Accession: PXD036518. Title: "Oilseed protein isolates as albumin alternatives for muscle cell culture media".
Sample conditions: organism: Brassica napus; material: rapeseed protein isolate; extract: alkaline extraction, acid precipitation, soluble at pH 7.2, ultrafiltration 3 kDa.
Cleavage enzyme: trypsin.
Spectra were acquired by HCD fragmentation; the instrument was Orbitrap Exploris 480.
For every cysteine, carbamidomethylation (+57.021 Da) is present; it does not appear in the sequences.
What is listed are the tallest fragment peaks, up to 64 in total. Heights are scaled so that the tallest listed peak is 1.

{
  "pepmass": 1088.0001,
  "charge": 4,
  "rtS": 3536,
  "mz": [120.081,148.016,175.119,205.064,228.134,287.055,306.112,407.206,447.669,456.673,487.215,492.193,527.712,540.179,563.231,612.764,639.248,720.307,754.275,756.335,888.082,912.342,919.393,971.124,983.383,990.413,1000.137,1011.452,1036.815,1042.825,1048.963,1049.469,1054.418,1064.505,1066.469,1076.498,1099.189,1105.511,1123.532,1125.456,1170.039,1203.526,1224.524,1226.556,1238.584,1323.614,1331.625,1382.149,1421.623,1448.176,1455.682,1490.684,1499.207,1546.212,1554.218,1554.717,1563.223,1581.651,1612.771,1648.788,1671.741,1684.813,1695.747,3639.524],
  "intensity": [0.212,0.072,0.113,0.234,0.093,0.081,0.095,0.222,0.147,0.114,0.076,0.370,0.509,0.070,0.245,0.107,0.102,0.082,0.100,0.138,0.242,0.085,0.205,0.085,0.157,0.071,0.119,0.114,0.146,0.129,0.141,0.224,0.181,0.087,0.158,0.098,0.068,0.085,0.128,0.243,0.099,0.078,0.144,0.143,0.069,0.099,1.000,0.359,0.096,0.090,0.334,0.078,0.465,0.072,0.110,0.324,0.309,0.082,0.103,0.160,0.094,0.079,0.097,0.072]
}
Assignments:
y1 +R	175.119
y3 +MT	407.206
y6 +AYD	756.335
y7 +Y	919.393
y8 +F	1066.469
y9 +H	1203.526
y11 +AF	1421.623
y12 +C	1581.651
y16++	1048.963
y17++ +I	1105.511
y19++ +NQ	1226.556
y21++ +PI	1331.625
y21+++	888.082
y22++ +T	1382.149
y23++ +F	1455.682
y24++ +S	1499.207
y25++ +Q	1563.223
y26++ +V	1612.771
y27+++ +A	1099.189
b2 +M[Oxidation]G	205.064
b3 +T	306.112
b5 +SM[Oxidation]	540.179
b6 +V	639.248
b7 +D	754.275
b9 +SA	912.342
b10 +A	983.383
b11 +A	1054.418
b12 +A	1125.456
b13 +V	1224.524
y24-NH3++	1490.684
y25-H2O++	1554.218
y25-NH3++	1554.717
b11-CH4SO	990.413
internal VQ	228.134
immonium F	120.081
y16++ isotope	1049.469
Putative peptide: M[Oxidation]GTSM[Oxidation]VDSAAAAVQSFTPINQIHQHLCAFHFYAYDMTR (99%)
Modified residues: oxidation on M1 and oxidation on M5
Precursor mass error: +2.6 ppm
Explained intensity: 65%
Cleavages seen: 25 of 37